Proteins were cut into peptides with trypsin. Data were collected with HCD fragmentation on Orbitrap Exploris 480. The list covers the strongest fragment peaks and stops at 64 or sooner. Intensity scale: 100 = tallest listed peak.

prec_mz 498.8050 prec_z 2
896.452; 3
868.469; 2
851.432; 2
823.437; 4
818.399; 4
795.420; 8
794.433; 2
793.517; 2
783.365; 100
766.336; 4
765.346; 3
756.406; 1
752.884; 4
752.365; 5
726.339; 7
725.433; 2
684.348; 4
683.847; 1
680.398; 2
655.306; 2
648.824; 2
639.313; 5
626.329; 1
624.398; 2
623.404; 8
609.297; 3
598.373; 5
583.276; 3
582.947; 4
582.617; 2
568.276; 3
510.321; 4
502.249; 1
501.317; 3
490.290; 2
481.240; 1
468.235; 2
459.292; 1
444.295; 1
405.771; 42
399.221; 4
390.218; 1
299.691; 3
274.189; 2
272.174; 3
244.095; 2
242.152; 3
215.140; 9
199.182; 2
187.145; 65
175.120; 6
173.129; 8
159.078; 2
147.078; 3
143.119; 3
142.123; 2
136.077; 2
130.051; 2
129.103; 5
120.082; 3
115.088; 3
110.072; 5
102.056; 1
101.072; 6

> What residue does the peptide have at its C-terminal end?
That is arginine (R).

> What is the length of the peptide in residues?
Its length is 9 residues.

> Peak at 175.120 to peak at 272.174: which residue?
Observed 97.054, residue mass 97.053, matched to proline (P).

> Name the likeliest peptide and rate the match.
* ADGILRVPR (confidence 95%)

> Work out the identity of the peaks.
175.120	y1
272.174	y2
405.771	y7++
244.095	b3
725.433	b7
510.321	y4-NH3
623.404	y5-NH3
159.078	a2
490.290	p-NH3++

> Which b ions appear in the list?
b3 and b7.

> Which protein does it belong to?
Molybdopterin molybdenumtransferase (DEACI_1417, A0A8S0W7T0), residues 372 to 380.

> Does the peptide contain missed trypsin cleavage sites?
Missed sites: 1, after R6.

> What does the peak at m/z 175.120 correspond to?
Ion y1 is the peak at m/z 175.120: the last residue (R), charge 1+.